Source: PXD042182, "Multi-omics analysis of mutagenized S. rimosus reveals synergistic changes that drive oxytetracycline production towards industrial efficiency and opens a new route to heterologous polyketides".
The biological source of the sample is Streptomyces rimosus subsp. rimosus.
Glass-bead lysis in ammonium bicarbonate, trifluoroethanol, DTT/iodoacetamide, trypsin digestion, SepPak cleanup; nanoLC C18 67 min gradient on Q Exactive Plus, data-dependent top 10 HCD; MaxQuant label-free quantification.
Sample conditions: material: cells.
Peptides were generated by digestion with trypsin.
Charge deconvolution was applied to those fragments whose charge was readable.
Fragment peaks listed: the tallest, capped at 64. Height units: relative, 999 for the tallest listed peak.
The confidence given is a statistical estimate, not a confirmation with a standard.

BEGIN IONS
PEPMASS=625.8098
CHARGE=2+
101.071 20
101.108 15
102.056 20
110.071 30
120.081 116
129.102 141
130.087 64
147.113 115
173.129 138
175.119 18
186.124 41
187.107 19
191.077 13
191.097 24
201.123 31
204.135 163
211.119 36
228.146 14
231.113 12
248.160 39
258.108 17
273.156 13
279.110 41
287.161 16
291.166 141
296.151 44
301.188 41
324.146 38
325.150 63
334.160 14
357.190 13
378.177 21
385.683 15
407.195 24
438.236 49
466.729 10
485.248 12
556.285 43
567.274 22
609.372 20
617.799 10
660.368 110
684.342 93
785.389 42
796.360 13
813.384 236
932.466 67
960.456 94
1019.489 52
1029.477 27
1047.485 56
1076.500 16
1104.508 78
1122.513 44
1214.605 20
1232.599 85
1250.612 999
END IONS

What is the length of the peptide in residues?
A total of 11 residues.

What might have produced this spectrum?
AREQAQEFSGK - 0.99

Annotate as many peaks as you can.
101.071 imm Q; 101.108 imm K; 102.056 imm E; 120.081 imm F; 129.102 y1-H2O; 130.087 y1-NH3; 147.113 y1; 186.124 y2-H2O; 187.107 y2-NH3; 204.135 y2; 211.119 b2-NH3; 228.146 b2; 273.156 y3-H2O; 291.166 y3; 334.160 b6-NH3²⁺; 357.190 b3; 407.195 b7²⁺; 438.236 y4; 485.248 b4; 556.285 b5; 567.274 y5; 684.342 b6; 785.389 a7; 796.360 b7-NH3; 813.384 b7; 932.466 a8; 960.456 b8; 1019.489 a9; 1029.477 b9-H2O; 1047.485 b9; 1104.508 b10; 1250.612 prec

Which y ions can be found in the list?
y1, y2, y3, y4 and y5.

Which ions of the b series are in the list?
b2, b3, b4, b5, b6, b7, b8, b9 and b10.

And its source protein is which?
DSBA-like thioredoxin domain protein (SRIMR7_29765, A0ABY3Z9Y3), residues 136 to 146.